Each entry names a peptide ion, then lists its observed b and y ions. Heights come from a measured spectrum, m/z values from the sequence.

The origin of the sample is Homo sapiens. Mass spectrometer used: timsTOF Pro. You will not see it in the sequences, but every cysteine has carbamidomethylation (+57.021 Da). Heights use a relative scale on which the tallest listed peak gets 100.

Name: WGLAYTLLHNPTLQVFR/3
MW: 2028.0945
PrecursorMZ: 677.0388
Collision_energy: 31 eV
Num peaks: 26
244.108 56 b2
322.187 7 y2
357.192 58 b3
421.256 46 y3
428.229 37 b4
430.753 52 y7^2+
528.287 60 b9^2+
549.314 48 y4
556.304 95 y9^2+
591.293 41 b5
612.846 50 y10^2+
662.398 37 y5
669.388 56 y11^2+
719.912 80 y12^2+
763.446 65 y6
801.444 88 y13^2+
805.424 40 b7
836.962 100 y14^2+
860.499 42 y7
893.504 98 y15^2+
922.015 37 y16^2+
927.999 16 b16^2+
974.542 73 y8
1111.601 29 y9
1169.610 9 b10
1337.769 37 y11

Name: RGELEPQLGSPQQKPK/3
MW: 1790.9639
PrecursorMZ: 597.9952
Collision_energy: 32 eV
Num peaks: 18
214.130 71 b2
372.261 41 y3
405.709 45 b7^2+
435.246 56 y8^2+
456.257 64 b4
490.762 17 b9^2+
500.319 37 y4
585.299 66 b5
628.378 34 y5
682.352 34 b6
725.430 36 y6
810.410 100 b7
812.462 9 y7
869.484 24 y8
923.495 21 b8
980.516 15 b9
982.568 29 y9
1110.627 17 y10

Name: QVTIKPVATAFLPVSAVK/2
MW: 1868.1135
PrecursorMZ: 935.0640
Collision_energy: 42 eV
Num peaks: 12
329.182 92 b3
442.266 100 b4
570.361 92 b5
600.372 77 y6
713.456 49 y7
766.482 43 b7
837.519 74 b8
931.561 30 y9
1032.609 58 y10
1103.646 25 y11
1269.757 58 b12
1299.767 46 y13

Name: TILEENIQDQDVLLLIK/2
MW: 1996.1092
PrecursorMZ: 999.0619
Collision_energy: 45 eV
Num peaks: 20
215.139 90 b2
260.197 49 y2
328.223 48 b3
373.281 52 y3
457.266 62 b4
486.365 100 y4
586.308 39 b5
599.449 73 y5
698.517 43 y6
700.351 100 b6
813.435 41 b7
813.544 36 y7
941.494 40 b8
941.603 26 y8
1056.630 30 y9
1184.688 41 y10
1297.773 34 y11
1299.606 76 b11
1411.816 10 y12
1540.858 40 y13

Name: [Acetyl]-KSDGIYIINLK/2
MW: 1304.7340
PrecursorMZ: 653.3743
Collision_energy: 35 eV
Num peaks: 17
258.145 55 b2
260.197 55 y2
373.172 52 b3
374.240 100 y3
430.193 37 b4
487.324 83 y4
543.277 78 b5
600.408 50 y5
706.341 72 b6
763.471 88 y6
819.425 71 b7
876.555 37 y7
932.509 34 b8
933.577 39 y8
1046.552 17 b9
1048.604 63 y9
1135.636 32 y10